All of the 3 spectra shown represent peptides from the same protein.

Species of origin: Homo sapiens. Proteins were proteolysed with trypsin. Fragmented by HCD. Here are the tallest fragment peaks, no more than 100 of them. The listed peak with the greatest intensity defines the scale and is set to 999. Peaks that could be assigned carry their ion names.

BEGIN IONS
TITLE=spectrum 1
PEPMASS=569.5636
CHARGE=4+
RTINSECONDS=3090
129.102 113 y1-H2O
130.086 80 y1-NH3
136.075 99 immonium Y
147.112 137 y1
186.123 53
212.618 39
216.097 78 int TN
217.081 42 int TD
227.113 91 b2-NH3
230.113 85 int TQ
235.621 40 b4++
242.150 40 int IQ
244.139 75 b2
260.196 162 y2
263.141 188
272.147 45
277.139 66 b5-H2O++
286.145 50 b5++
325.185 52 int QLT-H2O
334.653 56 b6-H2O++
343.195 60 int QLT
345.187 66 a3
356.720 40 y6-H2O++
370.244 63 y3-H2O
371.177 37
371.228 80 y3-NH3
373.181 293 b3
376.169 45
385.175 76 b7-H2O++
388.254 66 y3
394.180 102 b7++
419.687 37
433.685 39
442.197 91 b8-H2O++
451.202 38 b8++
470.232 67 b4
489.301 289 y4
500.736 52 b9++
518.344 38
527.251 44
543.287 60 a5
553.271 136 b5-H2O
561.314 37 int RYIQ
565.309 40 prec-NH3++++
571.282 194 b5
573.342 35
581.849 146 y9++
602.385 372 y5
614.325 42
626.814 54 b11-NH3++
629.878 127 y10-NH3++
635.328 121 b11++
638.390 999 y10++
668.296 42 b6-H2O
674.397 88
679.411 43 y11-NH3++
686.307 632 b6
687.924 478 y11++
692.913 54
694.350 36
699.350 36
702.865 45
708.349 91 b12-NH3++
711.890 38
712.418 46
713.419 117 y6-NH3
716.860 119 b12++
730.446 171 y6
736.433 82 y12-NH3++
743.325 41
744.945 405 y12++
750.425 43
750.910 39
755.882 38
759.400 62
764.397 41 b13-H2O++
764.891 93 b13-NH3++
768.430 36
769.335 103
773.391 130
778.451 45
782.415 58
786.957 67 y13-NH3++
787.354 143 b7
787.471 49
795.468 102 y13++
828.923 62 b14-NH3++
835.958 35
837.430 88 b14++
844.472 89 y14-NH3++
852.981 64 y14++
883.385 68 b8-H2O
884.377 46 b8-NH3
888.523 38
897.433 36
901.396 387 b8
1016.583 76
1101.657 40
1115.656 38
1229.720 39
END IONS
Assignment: SREPTDTNVLRYIQLTQLK
Conf.: 99%

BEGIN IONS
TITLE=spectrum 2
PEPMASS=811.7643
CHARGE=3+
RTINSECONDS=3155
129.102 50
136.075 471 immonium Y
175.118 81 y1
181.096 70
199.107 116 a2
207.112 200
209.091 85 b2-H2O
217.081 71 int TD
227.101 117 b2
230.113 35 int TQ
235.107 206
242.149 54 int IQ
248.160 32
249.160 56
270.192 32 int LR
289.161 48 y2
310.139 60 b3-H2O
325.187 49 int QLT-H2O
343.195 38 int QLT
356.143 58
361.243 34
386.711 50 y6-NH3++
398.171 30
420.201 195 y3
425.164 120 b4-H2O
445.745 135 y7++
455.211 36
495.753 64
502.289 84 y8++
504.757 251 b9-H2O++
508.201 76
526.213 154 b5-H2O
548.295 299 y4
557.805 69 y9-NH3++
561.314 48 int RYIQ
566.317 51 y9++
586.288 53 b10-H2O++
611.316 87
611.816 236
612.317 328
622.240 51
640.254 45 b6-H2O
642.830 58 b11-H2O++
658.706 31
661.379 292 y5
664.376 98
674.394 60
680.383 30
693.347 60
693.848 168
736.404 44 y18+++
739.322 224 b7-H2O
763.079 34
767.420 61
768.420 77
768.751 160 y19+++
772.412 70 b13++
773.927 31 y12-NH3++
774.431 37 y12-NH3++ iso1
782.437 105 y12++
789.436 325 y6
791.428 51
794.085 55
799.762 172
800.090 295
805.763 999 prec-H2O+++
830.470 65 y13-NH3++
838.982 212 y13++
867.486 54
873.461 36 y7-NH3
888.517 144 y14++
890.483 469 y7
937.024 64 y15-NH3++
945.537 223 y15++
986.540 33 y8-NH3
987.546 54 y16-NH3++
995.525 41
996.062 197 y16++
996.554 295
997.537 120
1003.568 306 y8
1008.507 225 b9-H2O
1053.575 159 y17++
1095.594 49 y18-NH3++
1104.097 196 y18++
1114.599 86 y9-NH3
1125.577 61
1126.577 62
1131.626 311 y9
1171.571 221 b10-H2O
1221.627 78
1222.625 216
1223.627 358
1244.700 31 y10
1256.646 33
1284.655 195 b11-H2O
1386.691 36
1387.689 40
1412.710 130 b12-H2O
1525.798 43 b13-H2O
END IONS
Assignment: EPTDTNVLRYIQLTQLKMNR
Conf.: 99%

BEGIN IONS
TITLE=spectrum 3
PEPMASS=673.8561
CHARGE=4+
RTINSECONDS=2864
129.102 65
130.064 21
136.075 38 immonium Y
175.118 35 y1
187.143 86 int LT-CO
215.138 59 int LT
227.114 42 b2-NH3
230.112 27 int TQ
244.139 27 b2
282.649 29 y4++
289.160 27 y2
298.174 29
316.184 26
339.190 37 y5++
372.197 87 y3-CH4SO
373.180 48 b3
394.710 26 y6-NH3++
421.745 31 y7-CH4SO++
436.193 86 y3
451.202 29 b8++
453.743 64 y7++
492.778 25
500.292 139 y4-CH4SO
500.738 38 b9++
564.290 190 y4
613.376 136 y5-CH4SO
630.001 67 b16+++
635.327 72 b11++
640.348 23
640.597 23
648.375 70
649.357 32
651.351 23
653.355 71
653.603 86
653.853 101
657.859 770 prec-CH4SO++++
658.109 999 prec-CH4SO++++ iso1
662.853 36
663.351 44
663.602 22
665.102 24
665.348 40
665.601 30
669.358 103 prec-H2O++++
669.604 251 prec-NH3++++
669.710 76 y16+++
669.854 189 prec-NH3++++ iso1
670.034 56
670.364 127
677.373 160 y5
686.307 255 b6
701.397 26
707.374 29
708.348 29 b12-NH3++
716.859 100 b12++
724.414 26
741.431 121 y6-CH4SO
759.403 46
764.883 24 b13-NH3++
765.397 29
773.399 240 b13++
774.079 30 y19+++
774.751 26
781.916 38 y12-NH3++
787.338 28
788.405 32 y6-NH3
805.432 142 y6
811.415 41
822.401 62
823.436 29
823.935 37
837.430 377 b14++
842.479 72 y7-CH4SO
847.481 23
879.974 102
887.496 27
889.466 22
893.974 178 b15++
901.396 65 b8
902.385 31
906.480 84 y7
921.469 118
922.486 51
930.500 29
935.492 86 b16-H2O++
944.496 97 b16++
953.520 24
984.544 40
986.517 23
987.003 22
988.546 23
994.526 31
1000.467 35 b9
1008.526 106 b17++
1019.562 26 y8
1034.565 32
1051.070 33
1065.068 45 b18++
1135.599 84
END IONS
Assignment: SREPTDTNVLRYIQLTQLKM[Oxidation]NR
Conf.: 99%

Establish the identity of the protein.
Tetratricopeptide repeat protein 9B (TTC9B, Q8N6N2).

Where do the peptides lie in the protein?
SREPTDTNVLRYIQLTQLK (199-217), SREPTDTNVLRYIQLTQLKMNR (199-220), EPTDTNVLRYIQLTQLKMNR (201-220).

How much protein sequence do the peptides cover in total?
Sequence coverage: 22/239 residues, 9%.